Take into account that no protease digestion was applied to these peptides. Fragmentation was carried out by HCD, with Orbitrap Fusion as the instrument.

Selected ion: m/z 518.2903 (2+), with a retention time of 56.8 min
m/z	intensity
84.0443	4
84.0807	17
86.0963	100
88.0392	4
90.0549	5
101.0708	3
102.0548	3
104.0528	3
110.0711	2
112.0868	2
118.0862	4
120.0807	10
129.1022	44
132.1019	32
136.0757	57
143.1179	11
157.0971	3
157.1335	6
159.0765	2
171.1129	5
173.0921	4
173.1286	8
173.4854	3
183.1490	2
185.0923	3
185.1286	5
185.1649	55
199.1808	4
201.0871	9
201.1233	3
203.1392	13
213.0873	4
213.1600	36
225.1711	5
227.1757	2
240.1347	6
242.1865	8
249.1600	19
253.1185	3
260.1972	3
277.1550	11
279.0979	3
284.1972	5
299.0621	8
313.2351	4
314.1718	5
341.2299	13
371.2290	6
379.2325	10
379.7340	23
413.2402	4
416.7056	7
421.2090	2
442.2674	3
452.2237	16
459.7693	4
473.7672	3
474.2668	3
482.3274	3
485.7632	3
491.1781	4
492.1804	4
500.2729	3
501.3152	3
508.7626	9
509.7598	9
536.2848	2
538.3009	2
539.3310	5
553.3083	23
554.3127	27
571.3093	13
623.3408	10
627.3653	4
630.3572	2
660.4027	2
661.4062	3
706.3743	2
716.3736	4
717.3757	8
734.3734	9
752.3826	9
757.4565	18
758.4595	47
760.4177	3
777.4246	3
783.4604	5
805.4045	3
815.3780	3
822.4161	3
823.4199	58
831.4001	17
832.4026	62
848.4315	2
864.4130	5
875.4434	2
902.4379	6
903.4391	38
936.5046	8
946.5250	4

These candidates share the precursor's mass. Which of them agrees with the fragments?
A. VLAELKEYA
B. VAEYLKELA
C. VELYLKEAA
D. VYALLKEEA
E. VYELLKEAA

Answer A: VLAELKEYA.

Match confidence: confident
Peak annotations:
ion	m/z
y1 +A	90.0549
y2 +Y	253.1185
y5 +LKE	623.3408
y6 +E	752.3826
y7 +A	823.4199
y8 +L	936.5046
b2 +VL	213.1600
b3 +A	284.1972
b4 +E	413.2402
b7 +LKE	783.4604
b8 +Y	946.5250
b8++	473.7672
y6-H2O	734.3734
y7-H2O	805.4045
a2	185.1649
LAE internal	314.1718
ELK internal	371.2290
KEY internal	421.2090
AELK internal	442.2674
ELKE internal	500.2729
imm. E-H2O	84.0443
imm. K-NH3	84.0807
imm. L/I	86.0963
imm. E	102.0548
imm. Y	136.0757
b8++ iso1	474.2668